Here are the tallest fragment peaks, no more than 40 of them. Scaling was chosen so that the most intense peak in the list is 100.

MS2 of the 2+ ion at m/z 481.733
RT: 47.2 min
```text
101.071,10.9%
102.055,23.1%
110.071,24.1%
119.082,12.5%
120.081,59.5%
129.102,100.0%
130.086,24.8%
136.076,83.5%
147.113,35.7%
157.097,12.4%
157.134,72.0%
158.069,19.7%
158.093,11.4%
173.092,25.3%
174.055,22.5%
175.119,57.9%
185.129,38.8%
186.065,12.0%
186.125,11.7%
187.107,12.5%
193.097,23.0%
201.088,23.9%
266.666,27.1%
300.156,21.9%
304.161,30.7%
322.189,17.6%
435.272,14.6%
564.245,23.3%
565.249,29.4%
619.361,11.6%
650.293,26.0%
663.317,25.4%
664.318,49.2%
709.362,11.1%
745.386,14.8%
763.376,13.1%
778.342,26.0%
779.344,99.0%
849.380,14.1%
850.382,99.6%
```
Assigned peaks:
  175.119 y1 +R
  304.161 y2 +E
  564.245 y4 +ME
  663.317 y5 +V
  778.342 y6 +D
  849.380 y7 +A
  185.129 b2 +IA
  300.156 b3 +D
  158.093 y1-NH3
  157.134 a2
  102.055 imm. E
Best match: IADVMEER 0.99
PTMs: none
Bond coverage: 6 of 7
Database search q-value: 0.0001
From protein: Aspartate aminotransferase (A0A8R1WID8)
Position in protein: 202-209
Stretches of unproven order: M5-E6

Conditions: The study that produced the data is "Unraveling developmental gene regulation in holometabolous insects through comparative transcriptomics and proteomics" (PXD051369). Derived from Bombyx mori. Experimental condition: material: whole animal; time: egg, freshly laid (white); stage: egg. The proteins were cleaved with trypsin. Instrument and fragmentation method: Orbitrap Exploris 480, HCD.